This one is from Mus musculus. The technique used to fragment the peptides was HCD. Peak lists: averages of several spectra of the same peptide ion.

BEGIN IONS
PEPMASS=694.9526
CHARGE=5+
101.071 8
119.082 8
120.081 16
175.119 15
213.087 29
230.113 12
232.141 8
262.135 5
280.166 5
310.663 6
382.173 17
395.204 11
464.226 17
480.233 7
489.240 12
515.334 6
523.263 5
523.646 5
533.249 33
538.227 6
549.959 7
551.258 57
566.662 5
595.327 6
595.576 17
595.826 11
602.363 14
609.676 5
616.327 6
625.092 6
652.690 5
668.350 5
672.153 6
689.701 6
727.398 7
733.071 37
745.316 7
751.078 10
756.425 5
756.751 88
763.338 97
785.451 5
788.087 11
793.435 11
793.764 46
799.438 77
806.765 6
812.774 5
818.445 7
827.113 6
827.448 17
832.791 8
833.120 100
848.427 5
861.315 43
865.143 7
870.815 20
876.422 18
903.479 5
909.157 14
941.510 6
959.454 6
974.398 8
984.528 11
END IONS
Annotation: 175.119 is y_1 +R, 616.327 is y_5, 984.528 is y_9, 523.646 is y_12+++ +K[iTRAQ4plex]RR, 566.662 is y_13+++ +E, 609.676 is y_14+++ +E, 652.690 is y_15+++ +E, 733.071 is y_17+++ +LQ, 756.751 is y_18+++ +A, 799.438 is y_19+++ +Q, 833.120 is y_20+++ +T, 870.815 is y_21+++ +I, 909.157 is y_22+++ +D, 941.510 is y_23+++ +P, 232.141 is b_1 +[iTRAQ4plex]-S, 395.204 is b_2 +Y, 861.315 is b_6, 974.398 is b_7 +I, 464.226 is b_3-H3PO4, 551.258 is b_4-H3PO4, 763.338 is b_6-H3PO4, 876.422 is b_7-H3PO4, 213.087 is internal PD, 230.113 is internal TQ, 101.071 is imm(Q)
Leading candidate: [iTRAQ4plex]-SYS[Phospho]SPDITQALQEEEK[iTRAQ4plex]RRPAVTPMVNR
Chance of being right: 60%
Other contenders: [iTRAQ4plex]-SYSS[Phospho]PDITQALQEEEK[iTRAQ4plex]RRPAVTPMVNR (40%)
Localization is not certain.
Source protein: Ubiquitin carboxyl-terminal hydrolase 8 (Usp8, Q80U87)